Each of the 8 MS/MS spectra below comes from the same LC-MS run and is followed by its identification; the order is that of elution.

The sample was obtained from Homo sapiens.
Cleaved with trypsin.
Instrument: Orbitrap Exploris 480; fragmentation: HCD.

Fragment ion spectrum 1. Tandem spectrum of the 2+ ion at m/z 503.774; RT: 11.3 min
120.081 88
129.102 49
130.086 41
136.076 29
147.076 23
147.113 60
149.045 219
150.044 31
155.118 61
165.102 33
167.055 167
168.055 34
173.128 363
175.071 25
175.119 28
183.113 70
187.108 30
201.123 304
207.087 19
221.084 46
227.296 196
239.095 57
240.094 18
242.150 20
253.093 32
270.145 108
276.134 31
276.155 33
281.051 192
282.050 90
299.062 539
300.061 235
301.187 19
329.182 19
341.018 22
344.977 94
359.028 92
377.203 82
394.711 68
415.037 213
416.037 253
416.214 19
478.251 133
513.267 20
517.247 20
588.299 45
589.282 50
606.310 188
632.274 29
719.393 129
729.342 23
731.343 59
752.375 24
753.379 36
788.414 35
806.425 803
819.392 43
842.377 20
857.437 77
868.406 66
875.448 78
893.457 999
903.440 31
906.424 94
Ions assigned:
y1-H2O: 129.102
y1-NH3: 130.086
SS-CO internal: 147.076
y1: 147.113
a2: 173.128
SS internal: 175.071
b2-H2O: 183.113
b2: 201.123
LQ internal: 242.150
b3-H2O: 270.145
y2: 276.155
SLQ internal: 329.182
y3: 377.203
y7-H2O 2+: 394.711
SSLQ internal: 416.214
y4: 478.251
y5-H2O: 588.299
y5-NH3: 589.282
y5: 606.310
y6: 719.393
y7-H2O: 788.414
y7: 806.425
y8-H2O: 875.448
y8: 893.457
What it could be:
- ISSLQTTEK 0.99
Theoretical neutral mass: 1005.5342 Da | Cleavages seen: 8 of 8 | Order not shown by the fragments: none

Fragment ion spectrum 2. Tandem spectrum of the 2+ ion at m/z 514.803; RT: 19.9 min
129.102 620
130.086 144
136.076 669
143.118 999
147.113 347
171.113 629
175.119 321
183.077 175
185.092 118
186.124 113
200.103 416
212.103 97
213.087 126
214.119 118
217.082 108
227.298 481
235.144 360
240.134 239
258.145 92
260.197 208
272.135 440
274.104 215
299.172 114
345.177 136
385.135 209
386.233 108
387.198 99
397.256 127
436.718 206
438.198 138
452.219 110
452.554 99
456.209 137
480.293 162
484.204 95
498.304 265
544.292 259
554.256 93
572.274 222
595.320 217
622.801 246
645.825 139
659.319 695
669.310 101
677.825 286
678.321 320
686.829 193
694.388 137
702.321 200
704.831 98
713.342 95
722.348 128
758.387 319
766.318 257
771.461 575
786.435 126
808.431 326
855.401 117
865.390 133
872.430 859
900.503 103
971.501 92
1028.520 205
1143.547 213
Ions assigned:
y1-H2O: 129.102
y1-NH3: 130.086
y1: 147.113
b2-H2O: 240.134
b2: 258.145
y2: 260.197
y7 2+: 386.233
y7: 771.461
y8: 900.503
What it could be:
- KEPVSDILK 0.90
Theoretical neutral mass: 1027.5914 Da | Cleavages seen: 4 of 8 | Order not shown by the fragments: P3-I7

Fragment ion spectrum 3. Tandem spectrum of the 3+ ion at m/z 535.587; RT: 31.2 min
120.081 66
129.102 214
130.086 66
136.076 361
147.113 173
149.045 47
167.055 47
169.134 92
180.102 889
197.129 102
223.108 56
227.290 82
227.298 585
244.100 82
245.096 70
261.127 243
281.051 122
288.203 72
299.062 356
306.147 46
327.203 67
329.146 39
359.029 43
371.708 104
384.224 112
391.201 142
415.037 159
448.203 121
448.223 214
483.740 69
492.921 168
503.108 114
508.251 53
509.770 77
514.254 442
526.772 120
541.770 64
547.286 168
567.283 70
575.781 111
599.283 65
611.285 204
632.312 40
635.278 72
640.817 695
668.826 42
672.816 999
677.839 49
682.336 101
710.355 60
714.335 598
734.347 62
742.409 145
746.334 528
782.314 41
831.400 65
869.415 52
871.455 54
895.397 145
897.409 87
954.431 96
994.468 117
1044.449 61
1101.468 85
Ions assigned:
imm F: 120.081
y1-H2O: 129.102
y1-NH3: 130.086
imm Y: 136.076
y1: 147.113
b2-CH4SO: 197.129
b2: 261.127
y5 2+: 306.147
y3-CH4SO: 327.203
y4-CH4SO: 384.224
y3: 391.201
b7 2+: 448.203
y4: 448.223
y9-CH4SO 2+: 509.770
prec-CH4SO 3+: 514.254
y9 2+: 541.770
y5-CH4SO: 547.286
y10-CH4SO 2+: 567.283
y10 2+: 599.283
y5: 611.285
y11-CH4SO 2+: 640.817
y11 2+: 672.816
y6: 710.355
y12-CH4SO 2+: 714.335
y12 2+: 746.334
b7-CH4SO: 831.400
b7: 895.397
b8: 994.468
What it could be:
- LM(ox)FDRSEVYGPM(ox)K 0.99
Theoretical neutral mass: 1603.7375 Da | Cleavages seen: 9 of 12 | Order not shown by the fragments: R5-E7, P11-M12

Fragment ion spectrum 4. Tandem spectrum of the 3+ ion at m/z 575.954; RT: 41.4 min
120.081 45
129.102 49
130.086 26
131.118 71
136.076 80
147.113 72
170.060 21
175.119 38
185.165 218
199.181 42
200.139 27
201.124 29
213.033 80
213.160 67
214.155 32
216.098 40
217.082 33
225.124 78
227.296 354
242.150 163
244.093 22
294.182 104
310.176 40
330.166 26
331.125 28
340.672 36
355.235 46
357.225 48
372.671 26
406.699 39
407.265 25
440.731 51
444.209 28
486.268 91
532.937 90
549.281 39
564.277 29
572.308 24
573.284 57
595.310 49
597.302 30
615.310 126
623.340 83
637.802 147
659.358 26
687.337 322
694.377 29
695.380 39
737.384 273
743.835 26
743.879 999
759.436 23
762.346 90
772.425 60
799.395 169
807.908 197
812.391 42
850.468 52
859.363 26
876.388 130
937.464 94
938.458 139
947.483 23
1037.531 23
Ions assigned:
imm F: 120.081
y1-H2O: 129.102
y1-NH3: 130.086
y1: 147.113
y2: 294.182
SLE internal: 330.166
NTD internal: 331.125
b3: 357.225
b6-H2O 2+: 372.671
y3: 407.265
INTD internal: 444.209
b4: 486.268
b5-H2O: 597.302
b5: 615.310
y5: 623.340
y6: 737.384
b6: 762.346
b7-CH4SO: 812.391
y7: 850.468
b7-NH3: 859.363
b7: 876.388
y8-NH3: 947.483
What it could be:
- RSLEEM(ox)NINTDIFK 0.99
Theoretical neutral mass: 1724.8403 Da | Cleavages seen: 10 of 13 | Order not shown by the fragments: R1-L3, T10-D11

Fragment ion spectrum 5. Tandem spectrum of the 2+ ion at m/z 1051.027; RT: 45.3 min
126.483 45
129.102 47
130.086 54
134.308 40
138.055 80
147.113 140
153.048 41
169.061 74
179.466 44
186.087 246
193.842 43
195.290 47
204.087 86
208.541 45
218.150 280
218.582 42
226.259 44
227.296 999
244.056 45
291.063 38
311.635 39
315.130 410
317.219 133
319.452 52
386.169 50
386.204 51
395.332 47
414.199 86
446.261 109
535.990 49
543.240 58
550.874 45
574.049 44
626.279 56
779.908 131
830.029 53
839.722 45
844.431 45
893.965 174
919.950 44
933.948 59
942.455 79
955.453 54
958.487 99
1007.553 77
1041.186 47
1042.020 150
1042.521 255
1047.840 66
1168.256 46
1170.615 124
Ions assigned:
y1-H2O: 129.102
y1-NH3: 130.086
y1: 147.113
b2-NH3: 169.061
b2: 186.087
y2: 218.150
b3: 315.130
y3: 317.219
a4: 386.204
b4: 414.199
y4: 446.261
b5: 543.240
b6-H2O: 626.279
y13 2+: 779.908
y14 2+: 844.431
y15 2+: 893.965
b16-NH3 2+: 933.948
b16 2+: 942.455
y16 2+: 958.487
y8: 1007.553
prec-H2O 2+: 1042.020
prec-NH3 2+: 1042.521
y9: 1170.615
What it could be:
- GQEVETSVTYYRLEEVAK 0.99
Theoretical neutral mass: 2100.0375 Da | Cleavages seen: 10 of 17 | Order not shown by the fragments: G1-Q2, T6-T9, Y11-E14

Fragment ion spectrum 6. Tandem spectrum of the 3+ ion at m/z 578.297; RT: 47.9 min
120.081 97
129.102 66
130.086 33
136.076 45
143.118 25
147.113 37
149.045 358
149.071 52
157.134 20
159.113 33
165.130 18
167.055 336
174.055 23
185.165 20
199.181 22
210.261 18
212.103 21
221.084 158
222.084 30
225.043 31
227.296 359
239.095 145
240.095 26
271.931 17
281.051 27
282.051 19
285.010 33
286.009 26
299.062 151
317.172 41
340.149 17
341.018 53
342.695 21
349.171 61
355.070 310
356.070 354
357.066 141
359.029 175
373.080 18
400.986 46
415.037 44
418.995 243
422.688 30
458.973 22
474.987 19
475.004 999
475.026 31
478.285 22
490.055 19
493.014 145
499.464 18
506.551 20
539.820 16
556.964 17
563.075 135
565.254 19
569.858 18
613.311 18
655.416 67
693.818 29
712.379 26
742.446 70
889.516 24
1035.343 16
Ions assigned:
imm F: 120.081
y1-H2O: 129.102
y1-NH3: 130.086
y1: 147.113
a2: 157.134
b6 2+: 349.171
b7 2+: 422.688
prec-CH4SO 3+: 556.964
y6: 655.416
y7: 742.446
y8: 889.516
What it could be:
- AIHDLM(ox)M(ox)FSGPQILK 0.90
Theoretical neutral mass: 1731.8688 Da | Cleavages seen: 5 of 14 | Order not shown by the fragments: A1-M6, G10-L14

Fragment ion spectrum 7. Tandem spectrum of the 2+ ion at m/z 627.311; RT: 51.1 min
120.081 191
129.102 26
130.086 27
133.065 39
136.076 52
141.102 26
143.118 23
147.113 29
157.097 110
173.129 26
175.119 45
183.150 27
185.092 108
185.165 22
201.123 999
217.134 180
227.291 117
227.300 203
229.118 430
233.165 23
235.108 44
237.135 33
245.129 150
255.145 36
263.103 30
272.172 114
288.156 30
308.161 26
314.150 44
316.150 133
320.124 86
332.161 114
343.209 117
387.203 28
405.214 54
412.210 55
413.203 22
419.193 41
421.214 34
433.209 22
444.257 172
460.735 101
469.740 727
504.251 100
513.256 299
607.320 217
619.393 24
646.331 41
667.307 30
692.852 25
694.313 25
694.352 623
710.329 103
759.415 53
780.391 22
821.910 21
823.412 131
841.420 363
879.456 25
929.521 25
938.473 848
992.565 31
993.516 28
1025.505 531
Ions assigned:
imm F: 120.081
imm Y: 136.076
SP-CO internal: 157.097
y1: 175.119
SP internal: 185.092
a2: 201.123
PF-CO internal: 217.134
b2: 229.118
FS internal: 235.108
PF internal: 245.129
y2-NH3: 255.145
y2: 272.172
a3: 288.156
SPF-H2O internal: 314.150
b3: 316.150
SPF internal: 332.161
y3: 343.209
y7-H2O 2+: 412.210
b4: 413.203
SPFS internal: 419.193
y7 2+: 421.214
y4: 444.257
y8-H2O 2+: 460.735
y8 2+: 469.740
y9-H2O 2+: 504.251
y9 2+: 513.256
y5: 607.320
PFSYTA internal: 667.307
y6: 694.352
y7-H2O: 823.412
y7: 841.420
y8: 938.473
y9: 1025.505
What it could be:
- DISPFSYTAPR 0.99
Theoretical neutral mass: 1252.6088 Da | Cleavages seen: 9 of 10 | Order not shown by the fragments: D1-I2
Likely also present: FDGILGM(ox)AYPR, 2+, precursor 628.31. Ions: b2 263.103, b3 320.124, b4 433.209, y6 710.329, y9 993.516

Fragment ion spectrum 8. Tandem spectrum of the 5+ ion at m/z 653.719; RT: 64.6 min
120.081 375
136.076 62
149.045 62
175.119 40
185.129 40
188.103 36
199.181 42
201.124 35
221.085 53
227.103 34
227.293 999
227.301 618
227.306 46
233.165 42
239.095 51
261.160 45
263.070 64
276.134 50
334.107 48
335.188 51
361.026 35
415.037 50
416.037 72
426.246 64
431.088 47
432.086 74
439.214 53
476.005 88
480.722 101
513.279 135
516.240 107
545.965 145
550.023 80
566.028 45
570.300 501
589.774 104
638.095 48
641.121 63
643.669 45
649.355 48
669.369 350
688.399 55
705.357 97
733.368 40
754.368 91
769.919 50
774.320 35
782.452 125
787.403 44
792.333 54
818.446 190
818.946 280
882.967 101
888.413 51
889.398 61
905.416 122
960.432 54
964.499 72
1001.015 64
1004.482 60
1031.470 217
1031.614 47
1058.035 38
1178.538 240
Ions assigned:
imm F: 120.081
imm Y: 136.076
y1: 175.119
M(ox)DA internal: 334.107
y14 3+: 545.965
y6: 688.399
y18 3+: 705.357
y19 3+: 754.368
y13 2+: 769.919
b7-H2O: 774.320
b7: 792.333
y14 2+: 818.446
y14 2+ M+1: 818.946
y15 2+: 882.967
b8: 905.416
y16 2+: 964.499
b9: 1004.482
What it could be:
- FFDHSGTLVM(ox)DAYEPEISRLHDSLAIER 0.90
Theoretical neutral mass: 3263.5557 Da | Cleavages seen: 10 of 27 | Order not shown by the fragments: F1-T7, D11-A12, E16-D22, S23-E27